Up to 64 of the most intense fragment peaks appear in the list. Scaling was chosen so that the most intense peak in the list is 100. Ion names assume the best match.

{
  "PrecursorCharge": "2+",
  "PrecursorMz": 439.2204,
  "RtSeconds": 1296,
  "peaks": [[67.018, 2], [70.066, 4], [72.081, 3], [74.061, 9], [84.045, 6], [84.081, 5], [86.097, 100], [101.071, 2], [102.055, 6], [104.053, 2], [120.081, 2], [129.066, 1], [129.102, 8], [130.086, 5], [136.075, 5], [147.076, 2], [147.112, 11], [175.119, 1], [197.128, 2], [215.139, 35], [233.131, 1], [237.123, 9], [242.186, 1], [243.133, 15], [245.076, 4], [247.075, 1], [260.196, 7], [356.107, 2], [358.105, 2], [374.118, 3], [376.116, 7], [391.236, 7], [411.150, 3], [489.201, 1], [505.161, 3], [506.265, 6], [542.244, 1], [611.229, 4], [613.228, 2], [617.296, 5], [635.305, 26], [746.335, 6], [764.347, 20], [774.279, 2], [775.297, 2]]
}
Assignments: {"86.097": "immonium L/I", "215.139": "a2", "635.305": "y5", "764.347": "y6", "243.133": "b2", "147.112": "y1", "129.102": "y1-18", "260.196": "y2", "376.116": "int. EDM", "391.236": "y3", "102.055": "immonium E", "84.045": "immonium E-18", "506.265": "y4", "746.335": "y6-18", "130.086": "y1-17", "617.296": "y5-18", "84.081": "immonium K-17", "245.076": "int. ED", "374.118": "int. EED", "505.161": "int. EEDM", "356.107": "int. EED-18", "104.053": "immonium M", "358.105": "int. EDM-18", "242.186": "y2-18", "489.201": "int. EDML", "247.075": "int. DM"}
Best match: LEEDMLK
Estimated confidence: 99%
Other candidates: none
Modified residues: none
Error: -0.0 ppm
Explained intensity: 84%
Cleavages seen: 6 of 6
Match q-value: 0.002

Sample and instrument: Experimental condition: material: salivary glands (mature females); extract: soluble protein, trypsin digest. The digestion used trypsin. The mass spectrometer was Q Exactive Plus.